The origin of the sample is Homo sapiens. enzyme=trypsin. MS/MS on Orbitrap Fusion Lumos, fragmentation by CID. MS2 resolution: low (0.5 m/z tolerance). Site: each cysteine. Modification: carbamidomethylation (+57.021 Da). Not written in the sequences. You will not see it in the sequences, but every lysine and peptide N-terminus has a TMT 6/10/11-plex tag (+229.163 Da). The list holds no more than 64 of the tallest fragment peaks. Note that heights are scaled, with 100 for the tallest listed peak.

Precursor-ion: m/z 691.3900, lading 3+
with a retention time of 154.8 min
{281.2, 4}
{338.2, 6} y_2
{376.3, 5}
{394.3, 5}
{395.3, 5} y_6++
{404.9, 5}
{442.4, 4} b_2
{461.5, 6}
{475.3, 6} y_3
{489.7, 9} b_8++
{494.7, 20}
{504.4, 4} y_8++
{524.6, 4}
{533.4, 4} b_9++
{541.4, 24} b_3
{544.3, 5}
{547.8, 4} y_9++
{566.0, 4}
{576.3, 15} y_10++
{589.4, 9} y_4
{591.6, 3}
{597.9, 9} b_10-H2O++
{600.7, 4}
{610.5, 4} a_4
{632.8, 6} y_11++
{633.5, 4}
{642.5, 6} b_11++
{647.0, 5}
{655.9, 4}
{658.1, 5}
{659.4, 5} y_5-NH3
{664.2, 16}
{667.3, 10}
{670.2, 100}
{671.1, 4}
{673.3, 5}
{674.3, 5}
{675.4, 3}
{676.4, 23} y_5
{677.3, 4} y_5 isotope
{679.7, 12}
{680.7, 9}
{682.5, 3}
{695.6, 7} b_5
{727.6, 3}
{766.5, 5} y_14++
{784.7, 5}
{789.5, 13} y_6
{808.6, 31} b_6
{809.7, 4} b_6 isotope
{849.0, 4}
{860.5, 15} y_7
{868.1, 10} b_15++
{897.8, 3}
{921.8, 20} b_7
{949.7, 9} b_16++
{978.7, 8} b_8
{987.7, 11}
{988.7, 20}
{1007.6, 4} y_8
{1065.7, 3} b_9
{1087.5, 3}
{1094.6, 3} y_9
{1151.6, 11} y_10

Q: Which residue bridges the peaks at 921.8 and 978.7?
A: Gap: 56.9 | Match: glycine (G) | Residue mass: 57.0

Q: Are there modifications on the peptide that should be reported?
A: Yes. Modification(s): oxidation on M10.

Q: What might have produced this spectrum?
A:
1. LVVPGLLGSM(+15.99)ALSNHYR	0.99

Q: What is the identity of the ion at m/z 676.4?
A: m/z 676.4, ion y_5, the last 5 residues (SNHYR), charge 1+.

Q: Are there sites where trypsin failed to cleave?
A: Zero.